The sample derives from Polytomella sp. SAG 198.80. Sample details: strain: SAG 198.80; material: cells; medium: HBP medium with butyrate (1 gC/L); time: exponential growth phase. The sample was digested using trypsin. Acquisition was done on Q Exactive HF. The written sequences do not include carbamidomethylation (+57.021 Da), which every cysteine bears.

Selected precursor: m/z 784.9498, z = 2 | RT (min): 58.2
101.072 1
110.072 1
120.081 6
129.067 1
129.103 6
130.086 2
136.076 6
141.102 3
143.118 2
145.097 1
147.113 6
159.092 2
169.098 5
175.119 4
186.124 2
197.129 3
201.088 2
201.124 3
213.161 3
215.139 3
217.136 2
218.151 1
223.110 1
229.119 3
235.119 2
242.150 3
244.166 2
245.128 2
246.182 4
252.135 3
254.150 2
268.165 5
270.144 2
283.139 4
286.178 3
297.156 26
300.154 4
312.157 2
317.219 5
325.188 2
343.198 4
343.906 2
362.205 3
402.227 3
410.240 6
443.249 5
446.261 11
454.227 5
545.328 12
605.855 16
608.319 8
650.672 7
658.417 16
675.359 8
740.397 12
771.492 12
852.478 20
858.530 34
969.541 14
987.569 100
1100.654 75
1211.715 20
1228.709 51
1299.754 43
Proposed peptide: ATPAQIESLIVEAVK
Assignment confidence: 98%
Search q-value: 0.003
Source protein: PCI domain-containing protein (PPAR00522_LOCUS13665, A0A7S0YIT4)
Residues the ladder does not order: A1-P3
Explained peaks:
Q immonium 101.072
y1-H2O 129.103
y1-NH3 130.086
internal PA-CO 141.102
a2 145.097
y1 147.113
internal PA 169.098
internal EA 201.088
internal SL 201.124
internal IV 213.161
internal VE 229.119
a3 242.150
y2 246.182
b3-H2O 252.135
b3 270.144
internal PAQ 297.156
internal VEA 300.154
y3 317.219
internal PAQI 410.240
internal IESL 443.249
y4 446.261
y5 545.328
y11-H2O^2+ 605.855
y6 658.417
y7 771.492
y8 858.530
y9 987.569
y10 1100.654
y11 1228.709
y12 1299.754